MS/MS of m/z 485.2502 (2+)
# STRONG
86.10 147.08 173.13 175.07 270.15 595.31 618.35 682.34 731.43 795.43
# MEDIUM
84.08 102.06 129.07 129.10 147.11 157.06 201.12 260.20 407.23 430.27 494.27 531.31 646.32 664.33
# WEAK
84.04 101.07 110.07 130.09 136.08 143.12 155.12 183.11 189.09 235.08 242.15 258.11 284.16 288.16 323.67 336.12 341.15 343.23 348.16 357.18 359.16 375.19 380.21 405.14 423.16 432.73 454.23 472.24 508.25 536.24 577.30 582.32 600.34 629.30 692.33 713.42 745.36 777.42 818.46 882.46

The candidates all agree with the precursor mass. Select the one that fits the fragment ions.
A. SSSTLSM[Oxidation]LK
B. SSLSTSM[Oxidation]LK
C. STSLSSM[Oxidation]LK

The answer is B. How many b and y ions does each candidate match? 7 for A, 11 for B and 6 for C.

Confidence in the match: 99%
Explained peaks:
| m/z | ion |
|---|---|
| 86.10 | immonium L/I |
| 682.34 | y6 |
| 618.35 | y6-CH4SO |
| 147.08 | a2 |
| 595.31 | y5 |
| 175.07 | b2 |
| 795.43 | y7 |
| 270.15 | b3-H2O |
| 731.43 | y7-CH4SO |
| 173.13 | int SL-CO |
| 531.31 | y5-CH4SO |
| 494.27 | y4 |
| 201.12 | int SL |
| 129.10 | y1-H2O |
| 260.20 | y2 |
| 430.27 | y4-CH4SO |
| 664.33 | y6-H2O |
| 147.11 | y1 |
| 407.23 | y3 |
| 84.08 | immonium K-NH3 |
| 157.06 | b2-H2O |
| 423.16 | int STSM[Oxidation] |
| 288.16 | b3 |
| 130.09 | y1-NH3 |
| 777.42 | y7-H2O |
| 343.23 | y3-CH4SO |
| 882.46 | y8 |
| 235.08 | int SM[Oxidation] |
| 183.11 | int SL-H2O |
| 818.46 | y8-CH4SO |
| 357.18 | b4-H2O |
| 375.19 | b4 |
| 577.30 | y5-H2O |
| 336.12 | int TSM[Oxidation] |
| 432.73 | y8-H2O^2+ |
| 189.09 | int ST |
| 348.16 | int SM[Oxidation]L |